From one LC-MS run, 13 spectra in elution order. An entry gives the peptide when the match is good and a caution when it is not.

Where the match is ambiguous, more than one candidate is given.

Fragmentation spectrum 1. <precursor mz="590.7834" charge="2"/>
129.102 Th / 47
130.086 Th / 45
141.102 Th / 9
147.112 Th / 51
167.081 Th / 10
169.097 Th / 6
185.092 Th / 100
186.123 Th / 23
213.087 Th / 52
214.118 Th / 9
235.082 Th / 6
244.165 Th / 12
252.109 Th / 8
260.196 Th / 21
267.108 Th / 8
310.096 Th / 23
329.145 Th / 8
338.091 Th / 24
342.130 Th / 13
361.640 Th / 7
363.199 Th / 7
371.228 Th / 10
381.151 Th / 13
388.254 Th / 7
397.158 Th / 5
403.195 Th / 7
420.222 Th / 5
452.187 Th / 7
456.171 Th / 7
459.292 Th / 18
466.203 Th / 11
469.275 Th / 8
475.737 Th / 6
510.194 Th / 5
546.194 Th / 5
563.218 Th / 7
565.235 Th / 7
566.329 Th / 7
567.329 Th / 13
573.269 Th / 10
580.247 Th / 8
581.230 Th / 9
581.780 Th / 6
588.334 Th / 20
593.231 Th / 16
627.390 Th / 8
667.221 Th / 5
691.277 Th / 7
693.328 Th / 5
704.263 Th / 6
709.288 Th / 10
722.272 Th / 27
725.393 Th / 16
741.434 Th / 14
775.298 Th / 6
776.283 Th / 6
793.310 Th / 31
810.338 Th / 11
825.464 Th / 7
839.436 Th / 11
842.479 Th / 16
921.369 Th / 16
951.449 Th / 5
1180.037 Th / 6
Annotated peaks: y1 +K 147.112, y2 +L 260.196, y3 +Q 388.254, y4 +A 459.292, y5 +E 588.334, y6 +H 725.393, y6++ 363.199, y7 +N 839.436, y7++ 420.222, b2 +[Delta:H(2)C(2)]-DA 213.087, b3 +E 342.130, b4 +N 456.171, b5 +H 593.231, b6 +E 722.272, b6++ 361.640, b7 +A 793.310, b7++ 397.158, b8 +Q 921.369, y1-H2O 129.102, y1-NH3 130.086, y3-NH3 371.228, y8-NH3 951.449, y8-H2O++ 475.737, b6-H2O 704.263, b7-H2O 775.298, b7-NH3 776.283, b8-H2O++ 452.187, a2 185.092, a5 565.235, prec-H2O++ 581.780, internal-NH 252.109, internal-HE 267.108, internal-EAQ 329.145, internal-ENH 381.151, internal-HEAQ 466.203, internal-ENHE 510.194
Peptide matches:
  [Delta:H(2)C(2)]-DAENHEAQLK (probable, 90%)
PTMs: an acetaldehyde adduct on the N-terminus | Share of listed intensity explained: 69% | Measured neutral mass: 1179.552 Da

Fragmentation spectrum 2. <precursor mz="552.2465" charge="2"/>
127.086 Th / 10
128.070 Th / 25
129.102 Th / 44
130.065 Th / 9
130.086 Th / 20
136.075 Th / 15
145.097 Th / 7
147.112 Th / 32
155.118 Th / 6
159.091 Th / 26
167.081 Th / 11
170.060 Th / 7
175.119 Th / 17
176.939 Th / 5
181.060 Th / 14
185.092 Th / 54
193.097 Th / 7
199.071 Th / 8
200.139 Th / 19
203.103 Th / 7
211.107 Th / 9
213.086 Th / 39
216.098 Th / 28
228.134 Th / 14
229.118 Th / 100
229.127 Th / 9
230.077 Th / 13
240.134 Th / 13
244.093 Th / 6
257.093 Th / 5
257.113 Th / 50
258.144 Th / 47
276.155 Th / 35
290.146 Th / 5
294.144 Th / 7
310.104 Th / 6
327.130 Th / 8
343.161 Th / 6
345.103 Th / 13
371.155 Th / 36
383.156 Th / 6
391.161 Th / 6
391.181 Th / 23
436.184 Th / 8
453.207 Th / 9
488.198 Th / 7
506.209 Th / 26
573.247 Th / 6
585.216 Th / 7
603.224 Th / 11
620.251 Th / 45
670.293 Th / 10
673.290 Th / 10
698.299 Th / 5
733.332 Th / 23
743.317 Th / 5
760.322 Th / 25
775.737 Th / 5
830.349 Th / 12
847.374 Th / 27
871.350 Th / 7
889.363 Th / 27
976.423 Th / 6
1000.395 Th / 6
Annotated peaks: y1 +K 147.112, y2 +E 276.155, y3 +D 391.181, y4 +D 506.209, y5 +N 620.251, y6 +L 733.332, y7 +N 847.374, y8 +E 976.423, b1 +[Delta:H(2)C(2)]-T 128.070, b2 +E 257.113, b3 +N 371.155, y1-H2O 129.102, y1-NH3 130.086, y2-H2O 258.144, y4-H2O 488.198, y5-NH3 603.224, y7-NH3 830.349, a2 229.118, a3 343.161, internal-NL-CO 200.139, internal-EN-CO 216.098, internal-NL 228.134, internal-ND 230.077, internal-EN 244.093, internal-NDD 345.103
Peptide matches:
  [Delta:H(2)C(2)]-TENLNDDEK (probable, 90%)
PTMs: an acetaldehyde adduct on the N-terminus | Share of listed intensity explained: 60% | Measured neutral mass: 1102.478 Da

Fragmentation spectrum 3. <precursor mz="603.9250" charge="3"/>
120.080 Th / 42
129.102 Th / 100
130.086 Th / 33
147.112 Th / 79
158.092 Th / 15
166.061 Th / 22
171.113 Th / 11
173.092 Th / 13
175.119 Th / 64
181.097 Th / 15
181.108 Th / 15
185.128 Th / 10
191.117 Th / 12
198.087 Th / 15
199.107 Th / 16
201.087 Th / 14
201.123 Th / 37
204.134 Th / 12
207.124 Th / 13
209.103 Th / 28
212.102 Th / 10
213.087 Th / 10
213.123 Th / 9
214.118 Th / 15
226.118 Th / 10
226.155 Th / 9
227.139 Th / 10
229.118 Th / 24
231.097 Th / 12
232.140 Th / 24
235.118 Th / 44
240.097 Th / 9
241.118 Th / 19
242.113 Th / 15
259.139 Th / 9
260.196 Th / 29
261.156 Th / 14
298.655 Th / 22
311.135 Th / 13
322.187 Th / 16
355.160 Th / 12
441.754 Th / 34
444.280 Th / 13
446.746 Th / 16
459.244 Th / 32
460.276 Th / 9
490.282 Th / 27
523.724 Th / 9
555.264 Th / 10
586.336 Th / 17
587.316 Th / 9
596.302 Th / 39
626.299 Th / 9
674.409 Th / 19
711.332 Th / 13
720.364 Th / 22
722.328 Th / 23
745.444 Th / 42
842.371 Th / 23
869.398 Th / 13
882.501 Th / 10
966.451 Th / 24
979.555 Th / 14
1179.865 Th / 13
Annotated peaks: y1 +R 175.119, y2 +F 322.187, y3 +H 459.244, y4 +H 596.302, y4++ 298.655, y5 +D 711.332, y6 +M 842.371, y1-NH3 158.092, a2 231.097, imm F 120.080
Peptide matches:
  EEAHAEDSVMDHHFR (probable, 90%)
PTMs: none | Share of listed intensity explained: 21% | Measured neutral mass: 1808.753 Da | Termini: one end was not made by the enzyme

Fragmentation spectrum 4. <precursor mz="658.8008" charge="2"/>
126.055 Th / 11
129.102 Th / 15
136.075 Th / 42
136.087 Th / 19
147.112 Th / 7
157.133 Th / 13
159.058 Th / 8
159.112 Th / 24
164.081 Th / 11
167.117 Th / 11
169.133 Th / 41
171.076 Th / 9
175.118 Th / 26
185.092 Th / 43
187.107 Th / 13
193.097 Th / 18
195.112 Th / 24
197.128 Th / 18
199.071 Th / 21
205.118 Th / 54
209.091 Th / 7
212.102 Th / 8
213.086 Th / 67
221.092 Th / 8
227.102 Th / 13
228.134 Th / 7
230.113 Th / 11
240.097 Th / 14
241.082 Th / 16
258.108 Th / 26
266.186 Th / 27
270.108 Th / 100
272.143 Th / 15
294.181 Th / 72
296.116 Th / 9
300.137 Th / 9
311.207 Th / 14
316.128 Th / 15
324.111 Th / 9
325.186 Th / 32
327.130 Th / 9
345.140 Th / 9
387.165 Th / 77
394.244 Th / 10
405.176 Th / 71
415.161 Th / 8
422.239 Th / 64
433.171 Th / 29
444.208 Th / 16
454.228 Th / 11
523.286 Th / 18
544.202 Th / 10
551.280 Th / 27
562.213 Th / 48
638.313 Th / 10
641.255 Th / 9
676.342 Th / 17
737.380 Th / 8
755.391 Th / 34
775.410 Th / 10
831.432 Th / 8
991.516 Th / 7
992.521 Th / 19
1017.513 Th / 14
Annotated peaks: y2 +SV 205.118, y7 755.391, b2 +[Delta:H(2)C(2)]-AD 213.086, b3 +G 270.108, b4 +Y 433.171, b5 +E 562.213, y2-H2O 187.107, y4-H2O 444.208, y7-H2O 737.380, b4-H2O 415.161, b5-H2O 544.202, b6-H2O 641.255, a2 185.092, a4 405.176, internal-PPV 294.181, internal-PVQ 325.186, internal-QES-H2O 327.130, internal-QES 345.140, internal-PPVQ 422.239, internal-PVQE 454.228, internal-PPVQE 551.280, internal-PPVQES 638.313, imm Y 136.075
Peptide matches:
  [Delta:H(2)C(2)]-ADGYEPPVQESV (uncertain, 40%)
Measured neutral mass: 1315.587 Da

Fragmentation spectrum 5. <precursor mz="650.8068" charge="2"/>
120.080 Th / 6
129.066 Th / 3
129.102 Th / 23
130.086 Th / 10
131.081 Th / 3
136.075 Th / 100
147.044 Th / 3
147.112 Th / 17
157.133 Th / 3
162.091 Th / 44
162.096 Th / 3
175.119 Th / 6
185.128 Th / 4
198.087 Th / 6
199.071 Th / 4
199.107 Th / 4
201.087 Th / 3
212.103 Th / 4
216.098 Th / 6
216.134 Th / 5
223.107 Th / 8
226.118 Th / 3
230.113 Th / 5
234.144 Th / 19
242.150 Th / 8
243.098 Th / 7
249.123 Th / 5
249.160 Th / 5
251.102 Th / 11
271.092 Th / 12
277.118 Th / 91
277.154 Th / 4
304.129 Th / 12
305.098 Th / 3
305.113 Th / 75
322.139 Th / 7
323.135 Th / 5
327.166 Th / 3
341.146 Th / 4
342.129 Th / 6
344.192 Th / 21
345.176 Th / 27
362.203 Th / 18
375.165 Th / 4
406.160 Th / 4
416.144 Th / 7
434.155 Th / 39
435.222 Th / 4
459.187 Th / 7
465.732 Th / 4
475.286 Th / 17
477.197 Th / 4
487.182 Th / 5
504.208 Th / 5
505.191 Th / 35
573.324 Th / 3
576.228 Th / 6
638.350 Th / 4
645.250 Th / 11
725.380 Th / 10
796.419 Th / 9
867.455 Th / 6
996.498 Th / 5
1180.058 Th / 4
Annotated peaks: y1 +K 147.112, y2 +S 234.144, y3 +Q 362.203, y4 +I 475.286, y5 +Y 638.350, y6 +S 725.380, y7 +A 796.419, y8 +A 867.455, y9 +E 996.498, b2 +[Delta:H(2)C(2)]-YD 305.113, b3 +E 434.155, b4 +A 505.191, b5 +A 576.228, y1-H2O 129.102, y1-NH3 130.086, y2-H2O 216.134, y3-H2O 344.192, y3-NH3 345.176, b3-H2O 416.144, b4-H2O 487.182, b6-H2O 645.250, a1 162.091, a2 277.118, a3 406.160, a4 477.197, internal-QS-H2O 198.087, internal-EA 201.087, internal-AAS-H2O 212.103, internal-QS 216.098, internal-SY-CO 223.107, internal-AAS 230.113, internal-IQ 242.150, internal-YI-CO 249.160, internal-SY 251.102, internal-YI 277.154, internal-ASY-H2O 304.129, internal-ASY 322.139, internal-ASYI 435.222, imm Y 136.075
Peptide matches:
  [Delta:H(2)C(2)]-YDEAASYIQSK (probable, 90%)
PTMs: an acetaldehyde adduct on the N-terminus | Share of listed intensity explained: 86% | Measured neutral mass: 1299.599 Da

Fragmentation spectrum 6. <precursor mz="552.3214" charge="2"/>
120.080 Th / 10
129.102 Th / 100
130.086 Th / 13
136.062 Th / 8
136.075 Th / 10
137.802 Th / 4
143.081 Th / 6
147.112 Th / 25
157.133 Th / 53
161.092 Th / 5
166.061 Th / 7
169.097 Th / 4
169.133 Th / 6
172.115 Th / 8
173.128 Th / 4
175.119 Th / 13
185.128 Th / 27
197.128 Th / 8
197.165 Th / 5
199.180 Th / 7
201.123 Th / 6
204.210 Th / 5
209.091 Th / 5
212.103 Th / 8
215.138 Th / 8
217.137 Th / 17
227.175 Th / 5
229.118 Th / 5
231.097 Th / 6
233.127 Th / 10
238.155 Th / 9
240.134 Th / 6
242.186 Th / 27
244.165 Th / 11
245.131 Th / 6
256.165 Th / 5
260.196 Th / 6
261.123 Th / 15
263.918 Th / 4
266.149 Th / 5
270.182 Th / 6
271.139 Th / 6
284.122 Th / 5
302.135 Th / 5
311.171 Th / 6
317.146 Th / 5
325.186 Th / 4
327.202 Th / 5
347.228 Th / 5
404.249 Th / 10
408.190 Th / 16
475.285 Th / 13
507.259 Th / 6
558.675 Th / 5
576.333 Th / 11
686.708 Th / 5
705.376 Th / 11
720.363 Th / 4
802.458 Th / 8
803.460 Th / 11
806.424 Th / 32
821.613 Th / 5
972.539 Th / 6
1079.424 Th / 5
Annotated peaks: y1 +K 147.112, y2 +L 260.196, y3 +S 347.228, y4 +G 404.249, y5 +A 475.285, y6 +T 576.333, y7 +E 705.376, y8 +T 806.424, b2 +AL 185.128, y1-H2O 129.102, y1-NH3 130.086, y2-H2O 242.186, a2 157.133, internal-ETA-H2O 284.122, internal-ETA 302.135, internal-TAGS 317.146
Peptide matches:
  ALITETAGSLK (secure, 99%)
PTMs: none | Share of listed intensity explained: 51% | Measured neutral mass: 1102.628 Da | Termini: one end was not made by the enzyme

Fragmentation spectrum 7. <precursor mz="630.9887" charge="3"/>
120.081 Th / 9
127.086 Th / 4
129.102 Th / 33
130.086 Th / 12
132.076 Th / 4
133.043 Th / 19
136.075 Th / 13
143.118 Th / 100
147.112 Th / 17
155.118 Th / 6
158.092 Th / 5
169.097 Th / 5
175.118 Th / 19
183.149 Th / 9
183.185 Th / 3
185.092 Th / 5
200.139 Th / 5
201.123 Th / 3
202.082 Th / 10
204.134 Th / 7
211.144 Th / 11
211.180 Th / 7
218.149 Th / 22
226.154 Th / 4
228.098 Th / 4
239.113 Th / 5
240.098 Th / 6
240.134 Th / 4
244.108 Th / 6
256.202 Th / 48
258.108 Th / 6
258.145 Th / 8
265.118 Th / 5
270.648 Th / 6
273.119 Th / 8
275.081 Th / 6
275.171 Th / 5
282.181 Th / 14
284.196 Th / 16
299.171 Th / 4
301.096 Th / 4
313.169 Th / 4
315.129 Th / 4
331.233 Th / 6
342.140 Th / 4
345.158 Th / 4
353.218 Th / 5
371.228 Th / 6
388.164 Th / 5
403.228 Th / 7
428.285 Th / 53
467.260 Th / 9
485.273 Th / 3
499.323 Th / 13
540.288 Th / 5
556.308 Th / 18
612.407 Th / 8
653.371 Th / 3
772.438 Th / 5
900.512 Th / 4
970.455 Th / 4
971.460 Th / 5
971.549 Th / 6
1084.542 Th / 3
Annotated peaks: y1 +K 147.112, y2 +A 218.149, y3 +L 331.233, y4 +P 428.285, y5 +A 499.323, y6 +L 612.407, y7 +C[Carbamidomethyl] 772.438, b2 +[Carbamidomethyl]-II 284.196, b3 +S 371.228, b4 +N 485.273, b5 +A 556.308, y1-H2O 129.102, y1-NH3 130.086, y2-H2O 200.139, y2-NH3 201.123, b3-H2O 353.218, b4-H2O 467.260, a1 143.118, a2 256.202, internal-AP 169.097, internal-PL-CO 183.149, internal-SN 202.082, internal-PL 211.144, internal-SNA 273.119, internal-NC[Carbamidomethyl] 275.081, internal-LAP 282.181, internal-C[Carbamidomethyl]LA 345.158, internal-NC[Carbamidomethyl]L 388.164, imm C(cam) 133.043
Peptide matches:
  [Carbamidomethyl]-IISNASC[Carbamidomethyl]TTNC[Carbamidomethyl]LAPLAK (uncertain, 40%)
Measured neutral mass: 1889.944 Da

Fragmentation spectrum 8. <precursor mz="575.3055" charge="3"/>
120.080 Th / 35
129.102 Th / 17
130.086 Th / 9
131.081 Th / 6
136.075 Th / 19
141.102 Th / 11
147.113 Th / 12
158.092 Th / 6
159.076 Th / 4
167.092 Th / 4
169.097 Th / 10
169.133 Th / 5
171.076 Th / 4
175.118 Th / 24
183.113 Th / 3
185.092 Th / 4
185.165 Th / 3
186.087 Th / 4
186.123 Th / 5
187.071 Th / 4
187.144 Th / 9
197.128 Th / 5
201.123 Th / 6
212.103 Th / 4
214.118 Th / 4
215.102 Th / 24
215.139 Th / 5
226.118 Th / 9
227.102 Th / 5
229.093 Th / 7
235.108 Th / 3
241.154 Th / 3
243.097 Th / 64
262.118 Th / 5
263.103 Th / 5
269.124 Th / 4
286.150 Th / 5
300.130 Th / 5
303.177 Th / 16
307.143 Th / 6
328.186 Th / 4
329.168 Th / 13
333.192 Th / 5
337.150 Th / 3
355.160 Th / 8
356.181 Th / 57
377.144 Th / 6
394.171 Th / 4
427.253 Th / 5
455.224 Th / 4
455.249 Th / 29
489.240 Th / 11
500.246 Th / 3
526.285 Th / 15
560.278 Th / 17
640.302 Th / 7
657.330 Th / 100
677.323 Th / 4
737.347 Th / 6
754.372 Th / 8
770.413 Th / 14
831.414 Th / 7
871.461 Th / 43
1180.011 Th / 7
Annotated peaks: y1 +R 175.118, y2 +Q 303.177, y4 +GE 489.240, y5 +A 560.278, y6 +P 657.330, y6++ 329.168, y7 +L 770.413, y8 +T 871.461, b2 +[Delta:H(2)C(2)]-SE 243.097, b3 +L 356.181, b4 +V 455.249, b5 +A 526.285, b7 +NN 754.372, y1-NH3 158.092, y2-NH3 286.150, y6-NH3 640.302, b7-NH3 737.347, a2 215.102, a3 328.186, a4 427.253, internal-PA-CO 141.102, internal-GE-CO 159.076, internal-PA 169.097, internal-VT-H2O 183.113, internal-AN 186.087, internal-NV-CO 186.123, internal-GE 187.071, internal-TL-CO 187.144, internal-TL-H2O 197.128, internal-VT 201.123, internal-NV 214.118, internal-TL 215.139, internal-PAG 226.118, internal-NN 229.093, internal-ANN 300.130, internal-PAGE 355.160
Peptide matches:
  [Delta:H(2)C(2)]-SELVANNVTLPAGEQR (probable, 85%)
PTMs: an acetaldehyde adduct on the N-terminus | Share of listed intensity explained: 74% | Measured neutral mass: 1722.895 Da

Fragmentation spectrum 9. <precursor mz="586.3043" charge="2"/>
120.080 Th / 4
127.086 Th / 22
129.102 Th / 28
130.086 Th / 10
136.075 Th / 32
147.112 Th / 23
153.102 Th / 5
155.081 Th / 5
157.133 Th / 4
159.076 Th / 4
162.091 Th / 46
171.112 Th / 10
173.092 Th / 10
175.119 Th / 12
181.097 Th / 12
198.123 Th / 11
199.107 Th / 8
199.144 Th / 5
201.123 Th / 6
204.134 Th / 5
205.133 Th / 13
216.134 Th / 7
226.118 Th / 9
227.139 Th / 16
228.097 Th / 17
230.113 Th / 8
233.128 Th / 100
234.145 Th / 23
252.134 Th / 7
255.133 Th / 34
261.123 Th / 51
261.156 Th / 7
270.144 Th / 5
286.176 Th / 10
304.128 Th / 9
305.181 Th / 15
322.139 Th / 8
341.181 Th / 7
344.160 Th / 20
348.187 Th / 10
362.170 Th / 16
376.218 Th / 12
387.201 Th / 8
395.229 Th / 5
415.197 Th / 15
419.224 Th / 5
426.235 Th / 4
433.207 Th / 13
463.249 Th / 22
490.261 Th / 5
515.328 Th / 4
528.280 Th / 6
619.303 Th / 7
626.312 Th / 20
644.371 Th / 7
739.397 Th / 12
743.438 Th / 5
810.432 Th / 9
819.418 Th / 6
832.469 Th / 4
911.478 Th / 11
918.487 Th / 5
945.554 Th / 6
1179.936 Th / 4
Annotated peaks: y1 +K 147.112, y2 +S 234.145, y3 +A 305.181, y4 +A 376.218, y5 +S 463.249, y6 +Y 626.312, y7 +L 739.397, y8 +A 810.432, y9 +T 911.478, b2 +[Delta:H(2)C(2)]-YA 261.123, b3 +T 362.170, b4 +A 433.207, y1-H2O 129.102, y1-NH3 130.086, y2-H2O 216.134, b3-H2O 344.160, b4-H2O 415.197, b5-H2O 528.280, a1 162.091, a2 233.128, internal-AT-H2O 155.081, internal-SA 159.076, internal-AT 173.092, internal-SAA 230.113, internal-TAL 286.176, internal-YSA-H2O 304.128, internal-YSA 322.139, imm Y 136.075
Peptide matches:
  [Delta:H(2)C(2)]-YATALYSAASK (probable, 85%)
PTMs: an acetaldehyde adduct on the N-terminus | Share of listed intensity explained: 64% | Measured neutral mass: 1170.594 Da

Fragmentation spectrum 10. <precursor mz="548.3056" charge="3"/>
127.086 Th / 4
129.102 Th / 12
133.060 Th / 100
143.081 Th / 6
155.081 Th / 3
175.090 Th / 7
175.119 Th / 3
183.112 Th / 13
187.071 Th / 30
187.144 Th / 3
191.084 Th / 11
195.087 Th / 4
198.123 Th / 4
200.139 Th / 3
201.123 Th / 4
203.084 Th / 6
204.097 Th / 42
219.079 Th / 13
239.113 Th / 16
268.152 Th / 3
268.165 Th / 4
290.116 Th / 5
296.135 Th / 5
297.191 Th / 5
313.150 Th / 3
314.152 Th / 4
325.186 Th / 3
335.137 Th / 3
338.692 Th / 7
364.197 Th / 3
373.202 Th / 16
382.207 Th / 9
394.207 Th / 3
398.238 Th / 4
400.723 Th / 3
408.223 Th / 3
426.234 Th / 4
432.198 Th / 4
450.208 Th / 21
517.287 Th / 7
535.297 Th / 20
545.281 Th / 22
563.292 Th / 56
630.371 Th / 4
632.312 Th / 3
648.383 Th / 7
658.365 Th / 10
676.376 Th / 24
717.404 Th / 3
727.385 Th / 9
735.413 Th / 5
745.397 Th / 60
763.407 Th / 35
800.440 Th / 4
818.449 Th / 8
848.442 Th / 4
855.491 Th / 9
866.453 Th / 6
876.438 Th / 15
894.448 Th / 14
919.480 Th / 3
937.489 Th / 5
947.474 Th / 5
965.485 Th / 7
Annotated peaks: -
Peptide matches: not identified
Measured neutral mass: 1641.895 Da

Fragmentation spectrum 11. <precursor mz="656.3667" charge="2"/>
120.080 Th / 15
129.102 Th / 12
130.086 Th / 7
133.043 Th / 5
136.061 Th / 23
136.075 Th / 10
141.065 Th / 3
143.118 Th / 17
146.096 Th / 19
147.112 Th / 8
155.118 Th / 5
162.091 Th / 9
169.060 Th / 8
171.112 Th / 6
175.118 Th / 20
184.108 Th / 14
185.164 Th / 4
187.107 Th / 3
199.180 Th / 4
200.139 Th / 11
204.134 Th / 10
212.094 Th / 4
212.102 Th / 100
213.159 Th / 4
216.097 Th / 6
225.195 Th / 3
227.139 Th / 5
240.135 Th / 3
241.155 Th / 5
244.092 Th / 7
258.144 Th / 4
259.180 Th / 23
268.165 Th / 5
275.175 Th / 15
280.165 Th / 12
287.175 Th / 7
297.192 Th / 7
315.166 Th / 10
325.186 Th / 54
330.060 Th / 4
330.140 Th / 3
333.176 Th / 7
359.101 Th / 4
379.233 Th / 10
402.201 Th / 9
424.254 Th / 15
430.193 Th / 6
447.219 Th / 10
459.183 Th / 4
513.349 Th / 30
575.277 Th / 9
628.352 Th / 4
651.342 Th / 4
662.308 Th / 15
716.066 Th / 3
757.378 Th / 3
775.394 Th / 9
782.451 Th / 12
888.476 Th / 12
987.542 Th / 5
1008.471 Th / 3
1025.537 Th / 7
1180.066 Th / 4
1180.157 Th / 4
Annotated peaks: y1 +K 147.112, y2 +G 204.134, y3 +E 333.176, y4 +N 447.219, y6 +GA 575.277, y7 +S 662.308, y8 +L 775.394, y9 +L 888.476, y10 +V 987.542, b2 +[Delta:H(2)C(2)]-AN 212.102, b3 +L 325.186, b4 +V 424.254, y1-H2O 129.102, y1-NH3 130.086, y2-NH3 187.107, y3-H2O 315.166, y4-NH3 430.193, y8-H2O 757.378, a2 184.108, a3 297.192, internal-LV-CO 185.164, internal-LV 213.159, internal-SGA 216.097, internal-LSG-H2O 240.135, internal-NE 244.092, internal-LSG 258.144, internal-SGAN 330.140
Peptide matches:
  [Delta:H(2)C(2)]-ANLVLLSGANEGK (probable, 90%)
PTMs: an acetaldehyde adduct on the N-terminus | Share of listed intensity explained: 51% | Measured neutral mass: 1310.719 Da

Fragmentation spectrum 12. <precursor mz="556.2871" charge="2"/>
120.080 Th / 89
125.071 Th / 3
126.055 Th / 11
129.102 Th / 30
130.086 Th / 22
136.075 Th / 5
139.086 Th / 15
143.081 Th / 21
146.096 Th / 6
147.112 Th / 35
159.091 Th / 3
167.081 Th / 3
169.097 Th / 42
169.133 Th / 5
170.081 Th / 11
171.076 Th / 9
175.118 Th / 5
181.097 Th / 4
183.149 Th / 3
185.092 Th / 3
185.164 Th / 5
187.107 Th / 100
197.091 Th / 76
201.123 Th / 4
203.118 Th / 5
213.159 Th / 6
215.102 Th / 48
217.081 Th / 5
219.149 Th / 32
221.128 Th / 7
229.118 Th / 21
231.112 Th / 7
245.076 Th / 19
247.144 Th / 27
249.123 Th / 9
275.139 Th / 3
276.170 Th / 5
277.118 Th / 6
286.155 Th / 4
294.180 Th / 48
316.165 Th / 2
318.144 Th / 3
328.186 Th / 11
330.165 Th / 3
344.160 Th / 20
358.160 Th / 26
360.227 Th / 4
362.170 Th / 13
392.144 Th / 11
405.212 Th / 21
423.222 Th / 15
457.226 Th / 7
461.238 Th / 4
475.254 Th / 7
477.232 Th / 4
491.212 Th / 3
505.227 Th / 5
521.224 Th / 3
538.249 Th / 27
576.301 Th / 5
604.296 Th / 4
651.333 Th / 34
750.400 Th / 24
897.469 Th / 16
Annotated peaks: y1 +K 147.112, y2 +F 294.180, y3 +E 423.222, y4 +D 538.249, y5 +L 651.333, y6 +V 750.400, y7 +F 897.469, b2 +[Delta:H(2)C(2)]-ST 215.102, b3 +F 362.170, b4 +V 461.238, y1-H2O 129.102, y1-NH3 130.086, y2-H2O 276.170, y3-H2O 405.212, y4-NH3 521.224, b2-H2O 197.091, b3-H2O 344.160, a2 187.107, internal-VL-CO 185.164, internal-LD-CO 201.123, internal-VL 213.159, internal-DE-CO 217.081, internal-FV-CO 219.149, internal-TF-CO 221.128, internal-LD 229.118, internal-TF-H2O 231.112, internal-DE 245.076, internal-FV 247.144, internal-TF 249.123, internal-EF 277.118, internal-VLD 328.186, internal-LDE 358.160, internal-FVL 360.227, internal-DEF 392.144, internal-VLDE 457.226, internal-FVLD 475.254, internal-LDEF 505.227, imm F 120.080
Peptide matches:
  [Delta:H(2)C(2)]-STFVLDEFK (probable, 90%)
PTMs: an acetaldehyde adduct on the N-terminus | Share of listed intensity explained: 82% | Measured neutral mass: 1110.560 Da

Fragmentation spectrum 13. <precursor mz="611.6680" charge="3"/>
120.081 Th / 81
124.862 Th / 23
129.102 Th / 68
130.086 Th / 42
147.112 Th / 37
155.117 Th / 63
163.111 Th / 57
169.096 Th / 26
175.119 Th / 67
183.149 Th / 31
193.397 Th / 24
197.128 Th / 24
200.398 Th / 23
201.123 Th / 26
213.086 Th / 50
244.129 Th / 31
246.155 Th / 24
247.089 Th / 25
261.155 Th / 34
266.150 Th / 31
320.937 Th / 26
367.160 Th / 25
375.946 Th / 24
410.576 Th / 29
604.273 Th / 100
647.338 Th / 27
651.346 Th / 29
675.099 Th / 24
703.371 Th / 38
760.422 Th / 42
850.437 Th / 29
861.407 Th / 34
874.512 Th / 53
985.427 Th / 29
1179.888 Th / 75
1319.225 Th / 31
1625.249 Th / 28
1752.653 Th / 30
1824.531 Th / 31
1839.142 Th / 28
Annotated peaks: y1 +K 147.112, y2 +N 261.155, y5 +PDM 604.273, y8 +GSL 861.407, b1 +[Delta:H(2)C(2)]-K 155.117, b5 647.338, b6 +L 760.422, y1-H2O 129.102, y1-NH3 130.086, y2-NH3 244.129
Peptide matches:
  [Delta:H(2)C(2)]-KLYESLLVGSLPDMNK (outside chance, 35%)
Measured neutral mass: 1831.982 Da

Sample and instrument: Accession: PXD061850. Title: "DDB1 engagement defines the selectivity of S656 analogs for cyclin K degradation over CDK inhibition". This one is from Homo sapiens. OCI-AML5 cells treated with DMSO or 8 µM S656 for 5 h, lysed in Triton X-100 buffer, trypsin digested; Q Exactive HF with FAIMS stepping six compensation voltages, m/z 540-661 window; PEAKS X Pro and DEP analysis. Proteolytic enzyme: trypsin. Instrument and fragmentation method: Q Exactive HF, HCD.